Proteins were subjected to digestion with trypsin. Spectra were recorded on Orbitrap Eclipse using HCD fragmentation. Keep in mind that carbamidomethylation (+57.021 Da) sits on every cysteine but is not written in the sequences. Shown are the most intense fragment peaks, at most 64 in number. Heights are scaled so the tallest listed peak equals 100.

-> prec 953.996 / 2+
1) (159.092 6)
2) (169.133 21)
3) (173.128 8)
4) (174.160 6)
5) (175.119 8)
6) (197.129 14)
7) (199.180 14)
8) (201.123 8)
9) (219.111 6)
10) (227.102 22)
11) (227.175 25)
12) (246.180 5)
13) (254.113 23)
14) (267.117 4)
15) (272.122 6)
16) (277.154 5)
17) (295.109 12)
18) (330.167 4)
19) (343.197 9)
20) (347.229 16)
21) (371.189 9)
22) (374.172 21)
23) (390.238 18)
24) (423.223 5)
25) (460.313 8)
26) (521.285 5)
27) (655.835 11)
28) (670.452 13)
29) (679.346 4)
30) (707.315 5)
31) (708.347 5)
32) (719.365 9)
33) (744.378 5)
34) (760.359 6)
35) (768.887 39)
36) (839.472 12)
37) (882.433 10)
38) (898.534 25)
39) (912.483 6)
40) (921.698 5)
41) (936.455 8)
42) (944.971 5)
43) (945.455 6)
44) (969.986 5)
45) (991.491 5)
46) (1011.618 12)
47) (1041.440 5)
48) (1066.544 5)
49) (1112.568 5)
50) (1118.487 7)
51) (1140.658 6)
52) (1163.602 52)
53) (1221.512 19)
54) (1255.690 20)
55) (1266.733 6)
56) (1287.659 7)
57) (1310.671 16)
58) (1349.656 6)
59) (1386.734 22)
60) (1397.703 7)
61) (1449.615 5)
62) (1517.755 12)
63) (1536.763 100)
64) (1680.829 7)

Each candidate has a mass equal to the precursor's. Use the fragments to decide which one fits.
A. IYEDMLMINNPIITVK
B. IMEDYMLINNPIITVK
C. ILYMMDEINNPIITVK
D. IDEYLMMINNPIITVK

C. How many b and y ions match? 7 for A, 7 for B, 14 for C and 6 for D.

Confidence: 0.99
Ions assigned:
246.180,y2+ +VK
347.229,y3+ +T
460.313,y4+ +I
670.452,y6+ +PI
898.534,y8+ +NN
1011.618,y9+ +I
1140.658,y10+ +E
1255.690,y11+ +D
1386.734,y12+ +M
1517.755,y13+ +M
1680.829,y14+ +Y
227.175,b2+ +IL
390.238,b3+ +Y
521.285,b4+ +M
199.180,a2+